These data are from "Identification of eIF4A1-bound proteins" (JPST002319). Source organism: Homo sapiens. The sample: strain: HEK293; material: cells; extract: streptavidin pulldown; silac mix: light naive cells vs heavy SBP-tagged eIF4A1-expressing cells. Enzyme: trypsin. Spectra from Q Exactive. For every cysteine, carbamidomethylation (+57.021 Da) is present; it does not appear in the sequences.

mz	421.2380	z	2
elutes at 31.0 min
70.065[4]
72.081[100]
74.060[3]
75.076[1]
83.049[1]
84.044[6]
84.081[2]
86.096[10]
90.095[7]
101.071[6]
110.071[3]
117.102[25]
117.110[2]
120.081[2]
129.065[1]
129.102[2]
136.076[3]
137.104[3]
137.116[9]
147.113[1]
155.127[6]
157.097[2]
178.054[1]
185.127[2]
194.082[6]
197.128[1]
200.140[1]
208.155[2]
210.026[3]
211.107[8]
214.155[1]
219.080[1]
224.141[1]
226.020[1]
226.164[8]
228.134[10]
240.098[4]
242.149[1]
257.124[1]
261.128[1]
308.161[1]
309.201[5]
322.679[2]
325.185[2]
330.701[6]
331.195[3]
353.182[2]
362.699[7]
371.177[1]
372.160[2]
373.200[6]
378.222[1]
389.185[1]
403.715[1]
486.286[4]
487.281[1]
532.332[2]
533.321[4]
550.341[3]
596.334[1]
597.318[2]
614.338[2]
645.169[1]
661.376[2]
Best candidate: VQQLM(ox)AK(+8)
Match probability: 99%
Modified residues: oxidation on M5 and a heavy SILAC label on K7 | Share of listed intensity explained: 62% | Backbone bonds with an ion: 5 of 6 | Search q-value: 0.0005 | Protein match: Eukaryotic translation initiation factor 4 gamma 1 (EIF4G1, Q04637) | Location: 1020-1026 | Species: Homo sapiens | Precursor neutral mass: 840.461 Da | Order taken from the database: V1-Q2
Identified fragments:
70.065[4] ?
72.081[100] imm V
74.060[3] ?
75.076[1] ?
83.049[1] ?
84.044[6] imm Q-NH3
84.081[2] ?
86.096[10] imm L/I
90.095[7] ?
101.071[6] imm Q
110.071[3] ?
117.102[25] ?
117.110[2] ?
120.081[2] ?
129.065[1] ?
129.102[2] ?
136.076[3] ?
137.104[3] ?
137.116[9] y1-H2O
147.113[1] ?
155.127[6] y1
157.097[2] ?
178.054[1] ?
185.127[2] ?
194.082[6] ?
197.128[1] ?
200.140[1] a2
208.155[2] y2-H2O
210.026[3] ?
211.107[8] b2-NH3
214.155[1] int. QL-CO
219.080[1] int. M(ox)A
224.141[1] ?
226.020[1] ?
226.164[8] y2
228.134[10] b2
240.098[4] ?
242.149[1] int. QL
257.124[1] int. QQ
261.128[1] int. LM(ox)
308.161[1] ?
309.201[5] y3-CH4SO
322.679[2] ?
325.185[2] ?
330.701[6] ?
331.195[3] ?
353.182[2] ?
362.699[7] ?
371.177[1] ?
372.160[2] ?
373.200[6] y3
378.222[1] ?
389.185[1] int. QLM(ox)
403.715[1] ?
486.286[4] y4
487.281[1] ?
532.332[2] ?
533.321[4] ?
550.341[3] y5-CH4SO
596.334[1] ?
597.318[2] y5-NH3
614.338[2] y5
645.169[1] ?
661.376[2] ?